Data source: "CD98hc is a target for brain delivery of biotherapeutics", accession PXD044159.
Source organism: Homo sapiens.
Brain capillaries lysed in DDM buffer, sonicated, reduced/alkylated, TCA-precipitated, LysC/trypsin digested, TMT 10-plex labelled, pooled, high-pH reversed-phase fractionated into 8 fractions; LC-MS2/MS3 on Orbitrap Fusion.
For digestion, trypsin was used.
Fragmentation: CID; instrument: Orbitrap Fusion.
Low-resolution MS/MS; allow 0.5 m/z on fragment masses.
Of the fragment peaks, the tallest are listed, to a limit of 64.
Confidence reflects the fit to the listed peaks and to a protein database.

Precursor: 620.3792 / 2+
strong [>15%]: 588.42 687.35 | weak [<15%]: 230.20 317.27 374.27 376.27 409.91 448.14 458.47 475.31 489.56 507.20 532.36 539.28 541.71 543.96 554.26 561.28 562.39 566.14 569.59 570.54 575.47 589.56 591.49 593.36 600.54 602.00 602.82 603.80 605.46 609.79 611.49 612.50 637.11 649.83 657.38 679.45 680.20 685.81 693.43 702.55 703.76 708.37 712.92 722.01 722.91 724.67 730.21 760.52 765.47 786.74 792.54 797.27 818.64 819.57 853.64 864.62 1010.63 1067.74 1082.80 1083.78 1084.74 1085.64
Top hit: (+229.16)-SMIFGVK(+229.16) 99%
Elemental formula: C52[13C]8H100N10[15N]2O13S
Calculated monoisotopic mass: 1238.7463 Da
Backbone bonds with an ion: 6 of 6
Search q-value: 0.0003
From protein: Kinase suppressor of Ras 1 (KSR1, Q8IVT5)
Order taken from the database: none
Annotation: 317.27: b1, 376.27: y1, 448.14: b2, 475.31: y2, 532.36: y3, 561.28: b3, 562.39: b3 iso1, 611.49: parent-H2O++, 679.45: y4, 708.37: b4, 765.47: b5, 792.54: y5, 864.62: b6